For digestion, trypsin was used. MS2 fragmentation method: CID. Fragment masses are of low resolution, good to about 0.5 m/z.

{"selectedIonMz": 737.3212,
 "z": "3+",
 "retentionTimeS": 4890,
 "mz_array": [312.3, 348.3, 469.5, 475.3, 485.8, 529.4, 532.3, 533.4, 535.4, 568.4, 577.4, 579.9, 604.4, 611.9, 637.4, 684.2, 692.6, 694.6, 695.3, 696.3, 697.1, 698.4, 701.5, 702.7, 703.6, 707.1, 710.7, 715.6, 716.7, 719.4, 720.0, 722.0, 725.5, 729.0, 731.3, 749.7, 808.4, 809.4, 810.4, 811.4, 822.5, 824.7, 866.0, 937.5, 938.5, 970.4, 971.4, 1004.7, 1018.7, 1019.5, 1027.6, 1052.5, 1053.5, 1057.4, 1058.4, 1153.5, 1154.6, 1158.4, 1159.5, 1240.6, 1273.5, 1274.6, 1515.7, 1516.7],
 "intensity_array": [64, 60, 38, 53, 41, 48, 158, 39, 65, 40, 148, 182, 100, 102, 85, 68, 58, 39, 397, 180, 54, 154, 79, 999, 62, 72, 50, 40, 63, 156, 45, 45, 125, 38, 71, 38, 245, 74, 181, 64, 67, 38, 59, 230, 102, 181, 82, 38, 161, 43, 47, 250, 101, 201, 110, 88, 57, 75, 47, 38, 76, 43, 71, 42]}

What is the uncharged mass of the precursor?
2208.942 Da [(m/z − 1.00728) × 3].

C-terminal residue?
Arginine, written R.

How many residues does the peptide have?
A total of 16 residues.

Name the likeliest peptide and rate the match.
(+229.16)-ASFC(+57.02)LEDTSC(+57.02)DYGYHR
ID confidence: 99%

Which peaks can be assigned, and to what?
312.3 → y2
475.3 → y3
532.3 → y4
810.4 → y6
970.4 → y7
485.8 → y7^2+
1057.4 → y8
529.4 → y8^2+
1158.4 → y9
579.9 → y9^2+
1273.5 → y10
637.4 → y10^2+
535.4 → b3
808.4 → b5
937.5 → b6
1052.5 → b7
1153.5 → b8
577.4 → b8^2+
1240.6 → b9
1018.7 → b15^2+
568.4 → b8-H2O^2+
611.9 → b9-H2O^2+
695.3 → y5 or b4
533.4 → y4 13C
809.4 → b5 13C
811.4 → y6 13C
938.5 → b6 13C
971.4 → y7 13C
1053.5 → b7 13C
1058.4 → y8 13C
1154.6 → b8 13C
1159.5 → y9 13C
1274.6 → y10 13C

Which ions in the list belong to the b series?
b3, b5, b6, b7, b8, b9 and b15.

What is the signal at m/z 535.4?
m/z 535.4 = b3; the first 3 residues (ASF), charge 1+.

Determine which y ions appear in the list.
y2, y3, y4, y6, y7, y8, y9 and y10.

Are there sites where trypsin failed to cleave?
Missed cleavages: none.